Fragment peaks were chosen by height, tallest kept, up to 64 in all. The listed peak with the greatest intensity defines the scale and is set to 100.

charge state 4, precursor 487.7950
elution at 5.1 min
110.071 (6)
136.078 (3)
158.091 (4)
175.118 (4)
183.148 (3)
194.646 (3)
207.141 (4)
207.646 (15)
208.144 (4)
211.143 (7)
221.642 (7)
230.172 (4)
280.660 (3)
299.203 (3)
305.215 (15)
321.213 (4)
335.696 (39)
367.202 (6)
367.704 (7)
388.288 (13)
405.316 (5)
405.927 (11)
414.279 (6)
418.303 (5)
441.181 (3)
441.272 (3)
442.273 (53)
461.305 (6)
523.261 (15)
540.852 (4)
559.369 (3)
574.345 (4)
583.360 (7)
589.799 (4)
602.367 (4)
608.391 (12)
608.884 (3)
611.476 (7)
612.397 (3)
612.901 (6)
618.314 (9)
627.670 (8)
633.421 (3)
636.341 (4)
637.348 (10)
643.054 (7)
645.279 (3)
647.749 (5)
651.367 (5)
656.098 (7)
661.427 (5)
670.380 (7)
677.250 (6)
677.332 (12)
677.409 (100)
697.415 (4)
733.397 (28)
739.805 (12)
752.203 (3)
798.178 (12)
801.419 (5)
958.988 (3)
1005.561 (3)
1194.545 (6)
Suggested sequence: [+304.2071]-HIDLK[+304.2071]PLYANR - firm
Elemental formula: C77[13C]14H148N20[15N]4O22 | Bonds covered: 8 of 10 | Source protein: Transmembrane protein 255A (TMEM255A, Q5JRV8) | Residues: 117-127 | Protein's organism: Homo sapiens | Precursor neutral mass: 1947.151 Da
Peak labels: b1 442.273; b3(2+) 335.696; y6 733.397; y4 523.261; intact tag 305.215; b5(2+) 608.391; b5(3+) 405.927; b1(2+) 221.642; y7(2+) 583.360; b3 670.380; a1 414.279; y6(2+) 367.202; imm(H) 110.071; y1-NH3 158.091; y5 636.341; y1 175.118; y9(2+) 697.415; imm(Y) 136.078

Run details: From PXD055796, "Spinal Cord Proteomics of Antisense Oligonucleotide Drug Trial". Sample species: Homo sapiens. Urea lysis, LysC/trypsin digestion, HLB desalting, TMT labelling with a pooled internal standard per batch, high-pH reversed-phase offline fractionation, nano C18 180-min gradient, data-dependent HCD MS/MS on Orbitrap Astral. The sample: run type: fraction series; material: spinal cord tissue; extract: high-pH reversed-phase peptide fraction; fraction: 25. Digested with trypsin. Note that the data were acquired on Orbitrap Astral with HCD fragmentation.